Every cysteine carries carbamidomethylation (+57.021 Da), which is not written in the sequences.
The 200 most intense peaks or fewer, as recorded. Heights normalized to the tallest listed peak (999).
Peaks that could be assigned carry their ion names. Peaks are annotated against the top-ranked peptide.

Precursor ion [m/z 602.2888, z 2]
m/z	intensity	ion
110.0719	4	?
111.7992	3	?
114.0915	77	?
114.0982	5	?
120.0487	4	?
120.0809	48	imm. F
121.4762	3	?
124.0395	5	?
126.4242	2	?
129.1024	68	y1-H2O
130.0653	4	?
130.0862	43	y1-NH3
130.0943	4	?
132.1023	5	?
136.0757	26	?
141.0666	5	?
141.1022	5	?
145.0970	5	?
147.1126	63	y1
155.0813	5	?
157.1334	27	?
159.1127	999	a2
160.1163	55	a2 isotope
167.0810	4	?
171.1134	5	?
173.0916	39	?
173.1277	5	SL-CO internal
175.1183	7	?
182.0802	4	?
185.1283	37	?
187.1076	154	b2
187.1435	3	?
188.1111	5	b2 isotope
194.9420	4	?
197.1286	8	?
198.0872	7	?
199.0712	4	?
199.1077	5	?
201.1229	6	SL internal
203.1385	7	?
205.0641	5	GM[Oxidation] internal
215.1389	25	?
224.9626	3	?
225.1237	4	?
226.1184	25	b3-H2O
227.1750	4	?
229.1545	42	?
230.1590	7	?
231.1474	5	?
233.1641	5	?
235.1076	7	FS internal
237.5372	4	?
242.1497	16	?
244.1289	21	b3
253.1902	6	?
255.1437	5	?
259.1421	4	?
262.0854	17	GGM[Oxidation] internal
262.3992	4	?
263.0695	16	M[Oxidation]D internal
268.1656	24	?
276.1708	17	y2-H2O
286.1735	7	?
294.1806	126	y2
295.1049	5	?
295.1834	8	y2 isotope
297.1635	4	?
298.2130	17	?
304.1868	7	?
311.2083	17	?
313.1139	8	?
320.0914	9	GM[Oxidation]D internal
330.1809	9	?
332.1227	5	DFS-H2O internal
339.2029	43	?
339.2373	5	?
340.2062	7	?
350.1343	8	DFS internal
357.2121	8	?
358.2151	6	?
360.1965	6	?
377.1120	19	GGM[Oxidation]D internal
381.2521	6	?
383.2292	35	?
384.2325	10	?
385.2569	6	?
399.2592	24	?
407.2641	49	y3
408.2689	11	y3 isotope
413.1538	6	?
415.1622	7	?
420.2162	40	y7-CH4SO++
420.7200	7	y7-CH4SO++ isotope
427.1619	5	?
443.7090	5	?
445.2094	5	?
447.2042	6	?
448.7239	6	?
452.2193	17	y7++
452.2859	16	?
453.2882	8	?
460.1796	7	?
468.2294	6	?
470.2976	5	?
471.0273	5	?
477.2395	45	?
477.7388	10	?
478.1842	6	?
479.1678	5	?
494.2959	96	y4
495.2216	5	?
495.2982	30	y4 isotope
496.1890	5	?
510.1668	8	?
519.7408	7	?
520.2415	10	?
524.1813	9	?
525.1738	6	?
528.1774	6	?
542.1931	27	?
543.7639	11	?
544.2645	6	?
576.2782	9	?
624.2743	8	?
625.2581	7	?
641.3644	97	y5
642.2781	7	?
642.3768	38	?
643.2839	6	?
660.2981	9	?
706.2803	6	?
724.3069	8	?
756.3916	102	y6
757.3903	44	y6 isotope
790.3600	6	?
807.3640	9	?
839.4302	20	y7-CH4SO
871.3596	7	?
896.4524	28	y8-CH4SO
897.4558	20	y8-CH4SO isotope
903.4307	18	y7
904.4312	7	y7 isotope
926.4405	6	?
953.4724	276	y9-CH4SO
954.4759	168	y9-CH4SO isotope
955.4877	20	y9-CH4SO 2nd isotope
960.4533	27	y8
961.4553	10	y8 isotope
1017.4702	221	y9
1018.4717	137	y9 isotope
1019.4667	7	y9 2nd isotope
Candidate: SVGGM[Oxidation]DFSLFK, high, 99%
Molecular formula: C54H82N12O17S
Monoisotopic mass: 1202.5642 Da
Error: -0.9 ppm
Explained intensity: 75%
Source protein: UDP-glucose:glycoprotein glucosyltransferase 1 (UGGT1, Q9NYU2)
Taxon: Homo sapiens
Neutral mass: 1202.563 Da

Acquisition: The biological source of the sample is Homo sapiens. Dissociation method: HCD.